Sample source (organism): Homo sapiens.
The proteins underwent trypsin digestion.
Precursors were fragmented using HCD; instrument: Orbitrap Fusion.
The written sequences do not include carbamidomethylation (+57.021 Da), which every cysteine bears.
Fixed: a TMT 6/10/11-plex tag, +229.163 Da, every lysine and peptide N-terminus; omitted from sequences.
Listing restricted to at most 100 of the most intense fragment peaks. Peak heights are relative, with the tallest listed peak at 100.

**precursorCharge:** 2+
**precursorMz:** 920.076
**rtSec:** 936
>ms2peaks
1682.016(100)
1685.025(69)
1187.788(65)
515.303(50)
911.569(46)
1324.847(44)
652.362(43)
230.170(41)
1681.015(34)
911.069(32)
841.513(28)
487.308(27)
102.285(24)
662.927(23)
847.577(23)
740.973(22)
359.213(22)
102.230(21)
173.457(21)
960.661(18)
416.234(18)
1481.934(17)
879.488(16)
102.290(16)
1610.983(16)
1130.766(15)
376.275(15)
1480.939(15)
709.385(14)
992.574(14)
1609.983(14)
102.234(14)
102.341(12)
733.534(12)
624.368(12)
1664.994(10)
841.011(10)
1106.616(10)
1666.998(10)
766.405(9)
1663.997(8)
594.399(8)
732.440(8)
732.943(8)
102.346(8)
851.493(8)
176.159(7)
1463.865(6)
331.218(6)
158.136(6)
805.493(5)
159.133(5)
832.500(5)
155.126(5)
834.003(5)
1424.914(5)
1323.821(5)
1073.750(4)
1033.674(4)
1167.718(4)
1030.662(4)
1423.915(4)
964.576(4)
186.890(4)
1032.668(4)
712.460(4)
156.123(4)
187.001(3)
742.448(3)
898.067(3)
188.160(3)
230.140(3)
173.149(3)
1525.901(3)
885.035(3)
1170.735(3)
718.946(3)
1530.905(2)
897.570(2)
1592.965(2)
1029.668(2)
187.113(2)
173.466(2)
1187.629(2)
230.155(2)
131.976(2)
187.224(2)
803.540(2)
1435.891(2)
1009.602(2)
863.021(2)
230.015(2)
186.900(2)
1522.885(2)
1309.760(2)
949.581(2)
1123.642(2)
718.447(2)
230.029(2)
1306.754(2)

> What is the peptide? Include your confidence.
EGVHGGLINKK (prob. 99%)

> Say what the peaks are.
y1	376.275
y2	733.534
y3	847.577
y4	960.661
y5	1073.750
y6	1130.766
y7	1187.788
y7++	594.399
y8	1324.847
y8++	662.927
y9	1423.915
y9++	712.460
y10	1480.939
y10++	740.973
b1	359.213
b2	416.234
b3	515.303
b4	652.362
b5	709.385
b6	766.405
b7	879.488
b8	992.574
b9	1106.616
b10	1463.865
b10++	732.440
a1	331.218
a3	487.308
a4	624.368
a7	851.493
a8	964.576
p-H2O++	911.069
p-NH3++	911.569
intact tag	230.170
b10++ M+1	732.943
y9 M+1	1424.914
y10 M+1	1481.934

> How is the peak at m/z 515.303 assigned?
m/z 515.303 is labelled b3, which refers to the first 3 residues (EGV), charge 1+.

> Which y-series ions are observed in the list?
y1, y2, y3, y4, y5, y6, y7, y8, y9 and y10.

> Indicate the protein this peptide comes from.
Profilin-1 (PFN1, P07737), residues 117 to 127.